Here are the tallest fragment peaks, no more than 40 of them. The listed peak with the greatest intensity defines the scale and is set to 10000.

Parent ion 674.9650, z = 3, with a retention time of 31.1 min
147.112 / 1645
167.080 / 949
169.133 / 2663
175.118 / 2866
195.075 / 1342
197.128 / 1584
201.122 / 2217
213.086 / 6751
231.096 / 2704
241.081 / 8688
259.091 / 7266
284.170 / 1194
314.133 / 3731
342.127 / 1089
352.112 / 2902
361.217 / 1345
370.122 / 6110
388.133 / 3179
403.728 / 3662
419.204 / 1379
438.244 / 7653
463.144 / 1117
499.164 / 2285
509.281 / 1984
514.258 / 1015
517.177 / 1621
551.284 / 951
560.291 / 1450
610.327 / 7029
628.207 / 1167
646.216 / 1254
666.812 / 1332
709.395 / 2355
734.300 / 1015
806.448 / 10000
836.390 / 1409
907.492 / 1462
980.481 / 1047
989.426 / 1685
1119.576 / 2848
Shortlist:
#1 EEEEEEEPDTPVTAPGHK (99%)
Mods: none
Share of listed intensity explained: 83%
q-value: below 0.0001
Protein: non-specific serine/threonine protein kinase (SLK, A0A671WEK7)
Position in protein: 321-338
Order not shown by the fragments: P8-D9, P15-G16
Labelled peaks:
147.112: y1
284.170: y2
438.244: y4
509.281: y5
610.327: y6
709.395: y7
806.448: y8
403.728: y8(2+)
907.492: y9
1119.576: y11
560.291: y11(2+)
259.091: b2
388.133: b3
517.177: b4
646.216: b5
551.284: y11-18(2+)
241.081: b2-18
370.122: b3-18
499.164: b4-18
628.207: b5-18
231.096: a2
169.133: PV-28 internal
197.128: PV internal
201.122: VT internal
213.086: PD internal
314.133: PDT internal
342.127: EPD internal

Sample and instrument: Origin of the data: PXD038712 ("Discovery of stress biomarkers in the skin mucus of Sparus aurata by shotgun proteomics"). The sample under study is from Sparus aurata. Sample conditions: material: skin mucus; treatment: hypoxia. Protein digestion was performed with trypsin. Instrument for these spectra: Q Exactive.